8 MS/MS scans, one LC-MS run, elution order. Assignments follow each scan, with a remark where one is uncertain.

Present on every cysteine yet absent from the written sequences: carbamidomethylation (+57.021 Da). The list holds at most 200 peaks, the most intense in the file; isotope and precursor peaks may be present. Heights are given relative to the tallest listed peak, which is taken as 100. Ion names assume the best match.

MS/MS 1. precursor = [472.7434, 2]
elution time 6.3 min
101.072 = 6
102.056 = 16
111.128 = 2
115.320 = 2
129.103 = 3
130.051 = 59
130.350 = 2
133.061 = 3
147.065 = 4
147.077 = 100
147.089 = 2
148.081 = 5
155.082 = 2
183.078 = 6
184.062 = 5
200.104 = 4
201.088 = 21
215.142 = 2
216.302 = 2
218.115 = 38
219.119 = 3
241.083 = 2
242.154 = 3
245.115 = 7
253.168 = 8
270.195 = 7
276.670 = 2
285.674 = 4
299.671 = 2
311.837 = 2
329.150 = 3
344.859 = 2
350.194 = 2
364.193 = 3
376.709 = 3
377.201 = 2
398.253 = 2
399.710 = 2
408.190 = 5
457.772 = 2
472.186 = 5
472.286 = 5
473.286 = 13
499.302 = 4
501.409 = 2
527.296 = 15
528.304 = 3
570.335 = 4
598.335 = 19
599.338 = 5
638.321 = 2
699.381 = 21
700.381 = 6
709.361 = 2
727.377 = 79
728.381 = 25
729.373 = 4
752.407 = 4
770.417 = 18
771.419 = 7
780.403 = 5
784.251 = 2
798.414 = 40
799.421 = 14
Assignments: 101.072 [Imm-Q], 102.056 [Imm-E], 130.051 [y1-NH3], 147.077 [y1], 148.081 [y1 13C], 200.104 [y2-H2O], 201.088 [y2-NH3], 218.115 [y2], 219.119 [y2 13C], 253.168 [b2-NH3], 270.195 [b2], 299.671 [b5++], 329.150 [y3-H2O], 364.193 [b6++], 398.253 [b3], 399.710 [b7++], 499.302 [a4], 527.296 [b4], 528.304 [b4 13C], 570.335 [a5], 598.335 [b5], 599.338 [b5 13C], 699.381 [a6], 700.381 [a6 13C], 709.361 [b6-H2O], 727.377 [b6], 728.381 [b6 13C], 770.417 [a7], 771.419 [a7 13C], 780.403 [b7-H2O], 798.414 [b7], 799.421 [b7 13C]
Assignment: LRQEAEAQ
Match confidence: confident

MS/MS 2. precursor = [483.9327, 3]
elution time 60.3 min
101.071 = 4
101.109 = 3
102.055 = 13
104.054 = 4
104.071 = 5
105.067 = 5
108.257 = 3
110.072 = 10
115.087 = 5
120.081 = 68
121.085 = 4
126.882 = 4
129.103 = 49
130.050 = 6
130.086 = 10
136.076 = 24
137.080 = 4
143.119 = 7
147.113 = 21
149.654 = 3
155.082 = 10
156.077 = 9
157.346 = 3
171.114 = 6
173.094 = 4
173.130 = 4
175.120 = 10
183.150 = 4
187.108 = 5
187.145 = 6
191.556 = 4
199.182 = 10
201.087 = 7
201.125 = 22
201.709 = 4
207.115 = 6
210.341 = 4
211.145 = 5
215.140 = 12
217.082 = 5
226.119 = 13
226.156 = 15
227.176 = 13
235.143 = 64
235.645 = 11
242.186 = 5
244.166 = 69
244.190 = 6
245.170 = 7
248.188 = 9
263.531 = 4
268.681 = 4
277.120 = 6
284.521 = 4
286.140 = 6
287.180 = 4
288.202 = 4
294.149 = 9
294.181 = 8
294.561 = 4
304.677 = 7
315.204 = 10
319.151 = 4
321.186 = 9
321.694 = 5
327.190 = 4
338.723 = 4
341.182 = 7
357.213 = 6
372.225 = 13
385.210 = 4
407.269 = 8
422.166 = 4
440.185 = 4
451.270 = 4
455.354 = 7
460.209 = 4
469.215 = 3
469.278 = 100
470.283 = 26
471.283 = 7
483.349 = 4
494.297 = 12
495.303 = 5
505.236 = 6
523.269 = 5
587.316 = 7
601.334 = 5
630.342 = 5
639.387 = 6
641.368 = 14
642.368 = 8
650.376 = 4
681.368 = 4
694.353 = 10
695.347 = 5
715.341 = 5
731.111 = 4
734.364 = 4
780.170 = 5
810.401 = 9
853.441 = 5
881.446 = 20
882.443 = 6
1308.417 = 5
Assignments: 101.109 [Imm-K], 102.055 [Imm-E], 120.081 [Imm-F], 121.085 [Imm-F 13C], 129.103 [y1-H2O], 130.086 [y1-NH3], 136.076 [Imm-Y], 137.080 [Imm-Y 13C], 143.119 [int(AV-CO)], 147.113 [y1], 155.082 [int(PG)], 171.114 [int(AV)], 173.094 [int(EA-CO)], 201.087 [int(EA)], 226.119 [int(PGA)], 226.156 [y2-H2O], 235.143 [y5++], 235.645 [y5++ 13C], 242.186 [b2], 244.166 [y2], 245.170 [y2 13C], 277.120 [int(FE)], 315.204 [y3], 341.182 [b5++], 372.225 [y4], 440.185 [int(EYF)], 469.278 [y5], 470.283 [y5 13C], 471.283 [y5 13C2], 639.387 [y7], 681.368 [b5], 810.401 [b6], 881.446 [b7], 882.443 [b7 13C]
Assignment: LKEYFEAVPGAPK selected as M+1
Match confidence: confident

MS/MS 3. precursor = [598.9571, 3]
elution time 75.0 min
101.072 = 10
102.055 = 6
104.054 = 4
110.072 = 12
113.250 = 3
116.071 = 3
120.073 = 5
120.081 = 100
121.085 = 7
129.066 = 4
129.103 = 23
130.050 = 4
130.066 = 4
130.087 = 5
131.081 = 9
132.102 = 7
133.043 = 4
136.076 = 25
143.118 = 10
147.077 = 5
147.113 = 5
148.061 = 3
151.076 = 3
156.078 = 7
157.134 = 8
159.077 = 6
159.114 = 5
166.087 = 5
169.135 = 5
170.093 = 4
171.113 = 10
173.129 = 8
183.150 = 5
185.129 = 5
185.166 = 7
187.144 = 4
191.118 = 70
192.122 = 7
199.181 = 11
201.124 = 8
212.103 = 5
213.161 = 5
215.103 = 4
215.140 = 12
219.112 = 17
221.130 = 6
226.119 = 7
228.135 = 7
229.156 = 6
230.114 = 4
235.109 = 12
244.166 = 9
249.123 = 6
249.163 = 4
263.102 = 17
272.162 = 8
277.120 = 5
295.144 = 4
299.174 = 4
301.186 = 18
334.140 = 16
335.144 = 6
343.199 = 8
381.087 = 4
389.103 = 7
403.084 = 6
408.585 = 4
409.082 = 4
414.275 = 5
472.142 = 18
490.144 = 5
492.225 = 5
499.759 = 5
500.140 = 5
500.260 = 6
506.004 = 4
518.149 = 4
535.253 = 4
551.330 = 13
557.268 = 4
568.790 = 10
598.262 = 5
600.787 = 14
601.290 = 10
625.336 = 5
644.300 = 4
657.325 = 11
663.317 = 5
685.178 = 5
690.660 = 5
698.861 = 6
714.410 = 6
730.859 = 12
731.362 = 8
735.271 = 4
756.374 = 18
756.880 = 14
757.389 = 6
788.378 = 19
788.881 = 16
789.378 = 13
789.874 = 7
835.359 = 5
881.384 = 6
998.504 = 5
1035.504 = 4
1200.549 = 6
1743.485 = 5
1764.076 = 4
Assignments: 104.054 [Imm-M], 110.072 [Imm-H], 120.081 [Imm-F], 121.085 [Imm-F 13C], 129.103 [y1-H2O], 130.087 [y1-NH3], 143.118 [int(LG-CO)], 147.113 [y1], 171.113 [int(LG)], 173.129 [int(IS-CO)], 185.166 [int(VL-CO)], 191.118 [a2], 192.122 [a2 13C], 201.124 [int(IS)], 213.161 [int(VL)], 219.112 [b2], 235.109 [int(FD-CO)], 244.166 [y2], 263.102 [int(FD)], 301.186 [y3], 334.140 [b3], 335.144 [b3 13C], 414.275 [y4], 499.759 [y9++], 500.260 [y9++ 13C], 557.268 [y10++], 568.790 [y11-CH4SO++], 600.787 [y11++], 601.290 [y11++ 13C], 657.325 [y12++], 663.317 [b6-H2O], 698.861 [y13-CH4SO++], 714.410 [y7], 730.859 [y13++], 731.362 [y13++ 13C], 756.374 [y14-CH4SO++], 756.880 [y14-CH4SO++ 13C], 788.378 [y14++], 788.881 [y14++ 13C], 789.378 [y14++ 13C2], 789.874 [y14++ 13C3], 998.504 [y9], 1200.549 [y11]
Assignment: AFDFISDHM(+15.99)SNVLGPK selected as M+1
Match confidence: confident

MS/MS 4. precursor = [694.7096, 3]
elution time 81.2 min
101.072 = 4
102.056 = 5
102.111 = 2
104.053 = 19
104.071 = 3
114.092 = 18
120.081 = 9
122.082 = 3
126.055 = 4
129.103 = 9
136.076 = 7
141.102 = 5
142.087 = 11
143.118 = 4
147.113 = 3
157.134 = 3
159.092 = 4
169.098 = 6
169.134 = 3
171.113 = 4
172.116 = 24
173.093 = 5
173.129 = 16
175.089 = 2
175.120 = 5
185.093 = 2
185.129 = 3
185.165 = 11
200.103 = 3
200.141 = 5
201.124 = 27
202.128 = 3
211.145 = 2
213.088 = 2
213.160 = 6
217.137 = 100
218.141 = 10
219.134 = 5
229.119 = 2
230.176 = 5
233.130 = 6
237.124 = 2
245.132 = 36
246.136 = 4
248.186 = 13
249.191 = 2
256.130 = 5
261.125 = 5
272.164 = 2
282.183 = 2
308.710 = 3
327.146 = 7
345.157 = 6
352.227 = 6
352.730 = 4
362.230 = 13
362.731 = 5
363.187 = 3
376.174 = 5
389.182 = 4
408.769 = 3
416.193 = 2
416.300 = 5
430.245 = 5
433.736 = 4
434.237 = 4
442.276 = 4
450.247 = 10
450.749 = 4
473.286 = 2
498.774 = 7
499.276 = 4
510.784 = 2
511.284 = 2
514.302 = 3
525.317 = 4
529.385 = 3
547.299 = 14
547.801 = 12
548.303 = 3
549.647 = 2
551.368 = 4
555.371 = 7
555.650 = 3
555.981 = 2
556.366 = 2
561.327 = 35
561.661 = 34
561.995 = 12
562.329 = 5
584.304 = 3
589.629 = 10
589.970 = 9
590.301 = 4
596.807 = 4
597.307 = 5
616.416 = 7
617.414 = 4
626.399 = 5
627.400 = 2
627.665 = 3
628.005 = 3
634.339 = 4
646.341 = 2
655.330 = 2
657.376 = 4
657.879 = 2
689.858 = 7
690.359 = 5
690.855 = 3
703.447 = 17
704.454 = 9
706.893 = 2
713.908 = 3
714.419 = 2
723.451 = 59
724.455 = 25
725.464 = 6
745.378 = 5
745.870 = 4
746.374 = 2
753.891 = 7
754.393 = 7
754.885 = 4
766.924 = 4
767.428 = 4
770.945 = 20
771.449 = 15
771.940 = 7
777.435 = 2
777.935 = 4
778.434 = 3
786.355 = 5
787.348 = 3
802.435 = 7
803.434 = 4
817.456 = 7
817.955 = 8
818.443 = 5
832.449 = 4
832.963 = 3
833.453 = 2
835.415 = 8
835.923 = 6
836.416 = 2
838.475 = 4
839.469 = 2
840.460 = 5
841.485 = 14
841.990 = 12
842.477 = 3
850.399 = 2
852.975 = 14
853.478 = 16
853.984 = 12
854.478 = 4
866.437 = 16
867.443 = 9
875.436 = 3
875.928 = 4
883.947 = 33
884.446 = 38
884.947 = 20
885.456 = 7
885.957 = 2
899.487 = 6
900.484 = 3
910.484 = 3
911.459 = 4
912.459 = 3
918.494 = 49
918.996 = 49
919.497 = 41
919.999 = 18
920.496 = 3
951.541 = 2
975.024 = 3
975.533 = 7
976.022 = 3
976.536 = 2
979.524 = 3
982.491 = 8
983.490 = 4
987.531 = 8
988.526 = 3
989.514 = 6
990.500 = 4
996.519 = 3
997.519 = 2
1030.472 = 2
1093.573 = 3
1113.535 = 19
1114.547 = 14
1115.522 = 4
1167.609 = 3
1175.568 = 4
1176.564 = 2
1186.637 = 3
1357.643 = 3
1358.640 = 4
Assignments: 101.072 [Imm-Q], 120.081 [Imm-F], 136.076 [Imm-Y], 173.129 [a2], 175.120 [y1], 201.124 [b2], 202.128 [b2 13C], 510.784 [y8++], 511.284 [y8++ 13C], 589.629 [y15+++], 596.807 [y10++], 597.307 [y10++ 13C], 646.341 [y11++], 689.858 [y12++], 690.359 [y12++ 13C], 690.855 [y12++ 13C2], 745.378 [y13-NH3++], 753.891 [y13++], 754.393 [y13++ 13C], 835.415 [y14++], 835.923 [y14++ 13C], 875.436 [y15-NH3++], 883.947 [y15++], 884.446 [y15++ 13C], 884.947 [y15++ 13C2], 885.456 [y15++ 13C3], 1175.568 [y10-NH3], 1176.564 [y10-NH3 13C], 1358.640 [b13-H2O]
Assignment: SLIPYQSVGDNSDLFLRR selected as M+2
Match confidence: leaning

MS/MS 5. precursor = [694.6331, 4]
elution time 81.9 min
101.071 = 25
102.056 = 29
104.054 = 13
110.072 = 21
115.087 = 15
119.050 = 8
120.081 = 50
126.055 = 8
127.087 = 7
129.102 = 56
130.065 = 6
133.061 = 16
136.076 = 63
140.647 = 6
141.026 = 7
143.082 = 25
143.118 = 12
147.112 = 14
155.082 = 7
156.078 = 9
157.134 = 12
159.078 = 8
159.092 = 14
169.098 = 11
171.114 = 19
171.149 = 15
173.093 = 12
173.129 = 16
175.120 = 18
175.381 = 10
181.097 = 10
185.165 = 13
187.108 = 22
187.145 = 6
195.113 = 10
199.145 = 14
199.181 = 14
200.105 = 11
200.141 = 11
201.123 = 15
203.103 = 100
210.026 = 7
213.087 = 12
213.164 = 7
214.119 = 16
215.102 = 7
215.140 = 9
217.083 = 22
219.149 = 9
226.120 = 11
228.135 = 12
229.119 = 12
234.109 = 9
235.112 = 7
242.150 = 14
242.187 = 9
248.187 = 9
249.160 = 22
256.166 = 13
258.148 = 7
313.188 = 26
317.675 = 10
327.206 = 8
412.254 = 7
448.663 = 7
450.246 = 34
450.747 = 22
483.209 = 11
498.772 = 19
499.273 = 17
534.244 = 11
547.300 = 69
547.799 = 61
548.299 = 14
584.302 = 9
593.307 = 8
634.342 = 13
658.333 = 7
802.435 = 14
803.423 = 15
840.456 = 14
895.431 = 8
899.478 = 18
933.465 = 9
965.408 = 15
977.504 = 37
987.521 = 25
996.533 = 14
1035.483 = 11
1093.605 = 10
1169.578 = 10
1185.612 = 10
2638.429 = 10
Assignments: 101.071 [Imm-Q], 102.056 [Imm-E], 110.072 [Imm-H], 120.081 [Imm-F], 143.118 [a2], 171.114 [b2], 175.120 [y1], 242.187 [a3], 256.166 [int(AAL)], 313.188 [int(LQA)], 317.675 [y5++], 450.246 [y8++], 450.747 [y8++ 13C], 498.772 [y9++], 499.273 [y9++ 13C], 547.300 [y10++], 547.799 [y10++ 13C], 548.299 [y10++ 13C2], 584.302 [b11-H2O++], 593.307 [b11++], 634.342 [y5], 802.435 [y7], 840.456 [b8], 899.478 [y8], 987.521 [b9], 996.533 [y9], 1093.605 [y10], 1185.612 [b11]
Assignment: AVVLRGEDFPTLQAALPPPPAPPQHR selected as M+1
Match confidence: fairly confident

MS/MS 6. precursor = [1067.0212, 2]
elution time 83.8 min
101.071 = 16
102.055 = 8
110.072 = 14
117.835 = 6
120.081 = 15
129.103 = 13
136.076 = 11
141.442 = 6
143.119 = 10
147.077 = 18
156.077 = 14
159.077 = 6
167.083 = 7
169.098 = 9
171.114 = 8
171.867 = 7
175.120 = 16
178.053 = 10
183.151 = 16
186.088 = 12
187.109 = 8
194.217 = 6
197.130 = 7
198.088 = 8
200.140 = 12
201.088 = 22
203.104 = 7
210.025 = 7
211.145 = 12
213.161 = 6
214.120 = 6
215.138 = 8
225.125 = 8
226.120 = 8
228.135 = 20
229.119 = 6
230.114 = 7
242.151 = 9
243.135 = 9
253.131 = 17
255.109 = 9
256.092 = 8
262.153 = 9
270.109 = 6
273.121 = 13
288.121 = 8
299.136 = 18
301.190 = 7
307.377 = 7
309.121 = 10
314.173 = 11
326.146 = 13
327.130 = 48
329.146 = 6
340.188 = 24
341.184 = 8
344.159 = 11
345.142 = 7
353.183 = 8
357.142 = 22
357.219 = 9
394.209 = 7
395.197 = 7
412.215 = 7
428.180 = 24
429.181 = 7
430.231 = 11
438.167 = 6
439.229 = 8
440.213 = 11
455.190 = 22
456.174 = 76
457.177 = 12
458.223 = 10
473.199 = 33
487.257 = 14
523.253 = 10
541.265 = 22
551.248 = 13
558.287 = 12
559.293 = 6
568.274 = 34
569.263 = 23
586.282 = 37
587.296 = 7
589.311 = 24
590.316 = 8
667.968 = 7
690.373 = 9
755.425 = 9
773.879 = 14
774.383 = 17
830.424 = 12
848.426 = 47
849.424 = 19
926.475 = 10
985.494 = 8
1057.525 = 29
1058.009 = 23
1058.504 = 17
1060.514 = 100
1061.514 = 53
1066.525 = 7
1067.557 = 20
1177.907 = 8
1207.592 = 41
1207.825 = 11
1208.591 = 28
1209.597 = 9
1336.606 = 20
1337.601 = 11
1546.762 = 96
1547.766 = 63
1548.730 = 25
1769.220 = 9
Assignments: 101.071 [a1], 102.055 [Imm-E], 120.081 [Imm-F], 159.077 [int(SA)], 175.120 [y1], 183.151 [int(LP-CO)], 186.088 [b2], 197.130 [int(PV)], 201.088 [int(AE)], 203.104 [int(TT)], 211.145 [int(LP)], 215.138 [int(EL-CO)], 225.125 [int(EL-H2O)], 243.135 [int(EL)], 255.109 [b3-H2O], 256.092 [b3-NH3], 262.153 [y2], 270.109 [int(PDG)], 273.121 [b3], 288.121 [int(SAE)], 314.173 [int(AEL)], 326.146 [b4-H2O], 327.130 [b4-NH3], 340.188 [int(ELP)], 344.159 [b4], 345.142 [int(GSAE)], 455.190 [b5-H2O], 456.174 [b5-NH3], 457.177 [b5-NH3 13C], 473.199 [b5], 487.257 [int(PLEF)], 558.287 [a6], 559.293 [a6 13C], 568.274 [b6-H2O], 569.263 [b6-NH3], 586.282 [b6], 589.311 [y5], 590.316 [y5 13C], 690.373 [y6], 773.879 [y14++], 774.383 [y7-NH3], 830.424 [y15++], 848.426 [y8], 849.424 [y8 13C], 1057.525 [p-H2O++], 1058.009 [p-NH3++], 1058.504 [p-NH3++ 13C], 1060.514 [y10], 1061.514 [y10 13C], 1066.525 [p++], 1207.592 [y11], 1208.591 [y11 13C], 1209.597 [y11 13C2], 1336.606 [y12], 1337.601 [y12 13C], 1546.762 [y14], 1547.766 [y14 13C]
Assignment: QGSAELPLEFPDGTTPVMSR selected as M+1
Match confidence: confident

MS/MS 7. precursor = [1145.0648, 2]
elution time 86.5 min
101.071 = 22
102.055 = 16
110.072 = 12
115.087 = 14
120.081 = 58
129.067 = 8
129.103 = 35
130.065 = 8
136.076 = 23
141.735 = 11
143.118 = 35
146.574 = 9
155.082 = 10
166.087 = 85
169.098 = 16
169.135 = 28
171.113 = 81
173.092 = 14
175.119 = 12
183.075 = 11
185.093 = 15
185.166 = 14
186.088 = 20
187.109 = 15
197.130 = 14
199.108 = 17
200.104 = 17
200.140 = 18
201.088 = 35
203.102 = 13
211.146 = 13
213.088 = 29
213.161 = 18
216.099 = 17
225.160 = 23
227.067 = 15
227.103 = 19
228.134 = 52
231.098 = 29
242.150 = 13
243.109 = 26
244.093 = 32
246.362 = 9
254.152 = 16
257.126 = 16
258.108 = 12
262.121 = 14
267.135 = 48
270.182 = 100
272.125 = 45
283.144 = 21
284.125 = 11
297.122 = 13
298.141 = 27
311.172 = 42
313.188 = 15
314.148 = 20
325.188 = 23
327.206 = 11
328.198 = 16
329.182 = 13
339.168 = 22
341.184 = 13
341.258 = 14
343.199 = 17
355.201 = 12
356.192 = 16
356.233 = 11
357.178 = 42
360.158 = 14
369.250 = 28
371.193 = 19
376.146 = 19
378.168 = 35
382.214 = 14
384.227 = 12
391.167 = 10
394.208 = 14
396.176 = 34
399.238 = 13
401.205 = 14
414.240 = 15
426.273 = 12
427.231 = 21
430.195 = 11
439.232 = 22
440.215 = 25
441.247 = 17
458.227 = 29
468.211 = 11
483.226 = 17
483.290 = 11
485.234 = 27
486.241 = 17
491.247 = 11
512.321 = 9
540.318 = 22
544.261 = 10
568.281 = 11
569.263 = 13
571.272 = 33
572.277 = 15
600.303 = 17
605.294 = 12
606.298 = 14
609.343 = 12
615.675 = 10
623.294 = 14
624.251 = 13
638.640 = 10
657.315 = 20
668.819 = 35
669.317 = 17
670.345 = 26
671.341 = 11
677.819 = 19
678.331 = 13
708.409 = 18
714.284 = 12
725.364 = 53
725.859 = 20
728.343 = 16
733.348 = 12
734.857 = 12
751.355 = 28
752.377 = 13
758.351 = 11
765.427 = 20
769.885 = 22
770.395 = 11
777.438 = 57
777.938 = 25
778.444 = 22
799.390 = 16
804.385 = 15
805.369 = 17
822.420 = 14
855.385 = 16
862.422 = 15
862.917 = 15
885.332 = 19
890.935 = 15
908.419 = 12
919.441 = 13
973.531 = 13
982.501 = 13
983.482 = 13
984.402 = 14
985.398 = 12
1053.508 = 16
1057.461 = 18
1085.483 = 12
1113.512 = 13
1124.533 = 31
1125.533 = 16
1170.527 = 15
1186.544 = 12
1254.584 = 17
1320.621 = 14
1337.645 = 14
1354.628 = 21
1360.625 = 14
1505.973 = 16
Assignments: 101.071 [Imm-Q], 102.055 [Imm-E], 120.081 [Imm-F], 143.118 [a2], 166.087 [y1], 171.113 [b2], 186.088 [int(AGG)], 228.134 [int(GGI)], 243.109 [int(QGG)], 257.126 [int(AQG)], 267.135 [y2], 270.182 [b3], 272.125 [int(AAE)], 313.188 [int(LAQ)], 314.148 [int(AQGG)], 341.258 [a4], 356.192 [int(QGGI)], 357.178 [int(GGIE)], 369.250 [b4], 378.168 [y3-H2O], 396.176 [y3], 401.205 [int(GIET)], 426.273 [b5], 483.290 [b6], 491.247 [y4-H2O], 512.321 [a7], 540.318 [b7], 605.294 [y6-H2O], 708.409 [b9], 733.348 [y7-H2O], 751.355 [y7], 765.427 [b10], 804.385 [y8-H2O], 805.369 [y8-NH3], 1053.508 [b13], 1354.628 [b16]
Assignment: VAVVGGGPAGGCAAETLAQGGIETF
Match confidence: confident

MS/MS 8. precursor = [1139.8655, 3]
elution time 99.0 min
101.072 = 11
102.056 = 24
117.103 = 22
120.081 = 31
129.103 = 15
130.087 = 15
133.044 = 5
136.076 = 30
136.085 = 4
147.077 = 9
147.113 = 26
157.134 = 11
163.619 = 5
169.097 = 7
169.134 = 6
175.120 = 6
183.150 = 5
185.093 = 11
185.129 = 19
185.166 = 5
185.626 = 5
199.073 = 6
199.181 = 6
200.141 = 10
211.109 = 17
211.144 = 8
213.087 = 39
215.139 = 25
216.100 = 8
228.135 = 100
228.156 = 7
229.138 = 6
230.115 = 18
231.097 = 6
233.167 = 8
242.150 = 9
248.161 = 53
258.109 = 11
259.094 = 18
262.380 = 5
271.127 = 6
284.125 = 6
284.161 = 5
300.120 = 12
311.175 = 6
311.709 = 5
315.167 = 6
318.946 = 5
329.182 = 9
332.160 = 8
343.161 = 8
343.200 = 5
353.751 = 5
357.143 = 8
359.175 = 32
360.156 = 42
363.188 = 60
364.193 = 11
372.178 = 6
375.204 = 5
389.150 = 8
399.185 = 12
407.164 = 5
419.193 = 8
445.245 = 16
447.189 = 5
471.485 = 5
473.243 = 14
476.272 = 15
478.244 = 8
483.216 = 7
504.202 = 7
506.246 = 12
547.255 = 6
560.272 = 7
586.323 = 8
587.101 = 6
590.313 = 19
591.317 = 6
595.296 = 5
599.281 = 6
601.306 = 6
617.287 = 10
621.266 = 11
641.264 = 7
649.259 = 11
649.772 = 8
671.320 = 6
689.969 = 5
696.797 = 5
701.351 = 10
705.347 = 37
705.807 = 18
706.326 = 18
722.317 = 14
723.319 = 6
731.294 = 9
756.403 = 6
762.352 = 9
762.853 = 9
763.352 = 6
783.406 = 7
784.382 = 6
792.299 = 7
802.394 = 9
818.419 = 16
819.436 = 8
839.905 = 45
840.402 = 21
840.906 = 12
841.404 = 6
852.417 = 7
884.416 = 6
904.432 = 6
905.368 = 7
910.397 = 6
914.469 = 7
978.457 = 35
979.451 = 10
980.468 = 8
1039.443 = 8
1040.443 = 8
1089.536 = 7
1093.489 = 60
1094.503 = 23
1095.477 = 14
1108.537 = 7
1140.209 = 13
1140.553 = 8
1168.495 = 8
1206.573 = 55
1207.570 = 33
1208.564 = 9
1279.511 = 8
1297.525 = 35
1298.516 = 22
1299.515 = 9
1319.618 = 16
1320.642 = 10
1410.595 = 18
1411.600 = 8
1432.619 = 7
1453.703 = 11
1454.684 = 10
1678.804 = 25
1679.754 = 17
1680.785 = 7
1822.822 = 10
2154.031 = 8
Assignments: 101.072 [Imm-Q], 102.056 [Imm-E], 120.081 [Imm-F], 129.103 [y1-H2O], 130.087 [y1-NH3], 133.044 [Imm-C(cam)], 147.113 [y1], 157.134 [int(LA-CO)], 185.093 [int(SP)], 185.129 [int(LA)], 200.141 [a2], 211.109 [b2-NH3], 213.087 [int(PD)], 216.100 [int(AGS)], 228.135 [b2], 229.138 [b2 13C], 231.097 [int(TE)], 242.150 [int(LAG)], 248.161 [y2], 259.094 [int(EE)], 300.120 [int(SPD)], 329.182 [int(LAGS)], 343.161 [int(IDN)], 357.143 [int(GSPD)], 359.175 [b3], 360.156 [int(PDF)], 363.188 [y3], 364.193 [y3 13C], 372.178 [int(EEI)], 389.150 [int(LDC)], 447.189 [int(SPDF)], 473.243 [int(PDFI)], 476.272 [y4], 506.246 [b4], 547.255 [y9++], 586.323 [int(PDFIL)], 590.313 [y5], 591.317 [y5 13C], 621.266 [b5], 701.351 [int(PDFILD)], 705.347 [y6], 722.317 [b6], 723.319 [b6 13C], 818.419 [y7], 839.905 [y14++], 840.402 [y14++ 13C], 840.906 [y14++ 13C2], 841.404 [y14++ 13C3], 910.397 [b8], 978.457 [y8], 1039.443 [b9], 1040.443 [b9 13C], 1093.489 [y9], 1168.495 [b10], 1206.573 [y10], 1207.570 [y10 13C], 1208.564 [y10 13C2], 1279.511 [b11-H2O], 1297.525 [b11], 1410.595 [b12], 1411.600 [b12 13C], 1678.804 [y14]
Assignment: VQMFDTSTEEEILAGSPDFILDCIDNIDTK selected as M+1
Match confidence: confident

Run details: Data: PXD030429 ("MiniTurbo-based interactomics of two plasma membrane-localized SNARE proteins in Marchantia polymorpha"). The specimen is from Marchantia polymorpha. Cleaved with trypsin. Instrument and fragmentation method: Q Exactive, HCD.